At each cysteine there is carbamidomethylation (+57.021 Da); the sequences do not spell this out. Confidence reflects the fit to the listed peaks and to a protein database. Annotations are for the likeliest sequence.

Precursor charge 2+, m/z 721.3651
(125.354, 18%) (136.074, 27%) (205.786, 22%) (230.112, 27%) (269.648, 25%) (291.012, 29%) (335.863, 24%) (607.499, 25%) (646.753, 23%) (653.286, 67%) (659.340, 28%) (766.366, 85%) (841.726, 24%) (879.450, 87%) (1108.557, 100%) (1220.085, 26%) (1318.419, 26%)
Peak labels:
653.286 → y5
766.366 → y6
879.450 → y7
1108.557 → y9
659.340 → b6-NH3
230.112 → TQ internal
136.074 → imm Y
Sequence: YGITQLIFDESR [good, 90%]
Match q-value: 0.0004
Source protein: Aspartate--tRNA ligase (aspS, A5FKJ2)
Location: 43-54
Protein's organism: Flavobacterium johnsoniae
Measured neutral mass: 1440.716 Da
Stretches of unproven order: Y1-I3, T4-Q5, F8-R12

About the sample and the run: Material from Flavobacterium johnsoniae UW101 was analysed. Protease used: trypsin. Instrument = Orbitrap Fusion Lumos.